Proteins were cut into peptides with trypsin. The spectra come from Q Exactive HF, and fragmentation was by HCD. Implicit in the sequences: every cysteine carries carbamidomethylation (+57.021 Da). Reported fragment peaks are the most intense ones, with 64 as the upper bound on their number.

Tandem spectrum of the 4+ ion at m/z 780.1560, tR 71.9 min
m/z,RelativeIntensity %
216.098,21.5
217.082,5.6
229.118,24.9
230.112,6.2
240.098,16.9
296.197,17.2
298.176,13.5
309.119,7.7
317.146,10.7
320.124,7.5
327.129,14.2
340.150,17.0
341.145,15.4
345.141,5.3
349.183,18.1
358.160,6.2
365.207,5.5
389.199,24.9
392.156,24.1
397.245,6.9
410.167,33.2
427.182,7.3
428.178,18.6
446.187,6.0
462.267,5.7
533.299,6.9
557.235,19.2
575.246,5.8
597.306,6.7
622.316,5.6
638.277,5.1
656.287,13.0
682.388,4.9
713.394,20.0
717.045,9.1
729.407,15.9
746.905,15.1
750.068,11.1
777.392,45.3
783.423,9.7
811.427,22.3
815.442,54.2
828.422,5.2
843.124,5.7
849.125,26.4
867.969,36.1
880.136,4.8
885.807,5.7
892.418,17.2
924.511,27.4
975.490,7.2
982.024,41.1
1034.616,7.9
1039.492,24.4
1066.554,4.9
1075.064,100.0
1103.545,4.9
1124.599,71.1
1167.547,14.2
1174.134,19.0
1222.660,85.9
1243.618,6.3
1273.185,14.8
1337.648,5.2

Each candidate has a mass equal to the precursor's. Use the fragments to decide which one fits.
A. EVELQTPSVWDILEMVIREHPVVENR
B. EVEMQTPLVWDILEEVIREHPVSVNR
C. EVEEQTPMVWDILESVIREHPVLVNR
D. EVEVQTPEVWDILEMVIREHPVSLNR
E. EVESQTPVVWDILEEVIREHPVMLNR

Choice E (EVESQTPVVWDILEEVIREHPVMLNR).

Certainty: confident
Fragment matches: 729.41 y6; 365.21 y6++; 682.39 y11++; 746.91 y12++; 811.43 y13++; 867.97 y14++; 924.51 y15++; 982.02 y16++; 1075.06 y17++; 717.05 y17+++; 1124.60 y18++; 750.07 y18+++; 1174.13 y19++; 1222.66 y20++; 815.44 y20+++; 1273.19 y21++; 849.13 y21+++; 229.12 b2; 358.16 b3; 1066.55 y17-NH3++; 340.15 b3-H2O; 427.18 b4-H2O; 656.29 b6-H2O; 216.10 internal SQ; 217.08 internal ES; 230.11 internal QT; 296.20 internal PVV; 298.18 internal TPV; 317.15 internal SQT; 327.13 internal ESQ-H2O; 345.14 internal ESQ; 397.25 internal TPVV; 446.19 internal ESQT; 597.31 internal PVVWD